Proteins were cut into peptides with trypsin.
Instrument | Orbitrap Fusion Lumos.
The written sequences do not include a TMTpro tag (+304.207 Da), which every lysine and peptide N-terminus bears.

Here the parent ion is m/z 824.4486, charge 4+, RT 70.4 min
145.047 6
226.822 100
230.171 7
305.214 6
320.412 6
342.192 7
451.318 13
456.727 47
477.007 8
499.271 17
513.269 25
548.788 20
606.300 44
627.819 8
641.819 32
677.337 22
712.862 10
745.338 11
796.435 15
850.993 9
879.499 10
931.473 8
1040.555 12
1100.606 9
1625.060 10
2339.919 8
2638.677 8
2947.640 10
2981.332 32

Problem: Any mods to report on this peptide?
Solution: None.

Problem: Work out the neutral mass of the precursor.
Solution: It is 3293.765 Da, since (m/z − 1.00728) × 4 gives that value.

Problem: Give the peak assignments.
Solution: 451.318 y1+ +K, 796.435 y4+ +DTE, 1040.555 y6+ +PF, 850.993 y9++ +VKE, 879.499 y10++ +G, 342.192 b4++, 456.727 b6++ +ND, 513.269 b7++ +I, 548.788 b8++ +A, 606.300 b9++ +D, 641.819 b10++ +A, 677.337 b11++ +A, 712.862 b12++ +A, 305.214 whole tag

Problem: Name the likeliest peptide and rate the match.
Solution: PSHGNDIADAAALGVKEPFDTEK - 99%

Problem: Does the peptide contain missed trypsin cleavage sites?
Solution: The chain stayed uncut after K16, which makes 1.

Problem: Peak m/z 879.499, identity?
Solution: Ion y10++ is the peak at m/z 879.499: the last 10 residues (GVKEPFDTEK), charge 2+.

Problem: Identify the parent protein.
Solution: Uncharacterized protein (Bd0772, Q6MPS2), residues 167 to 189.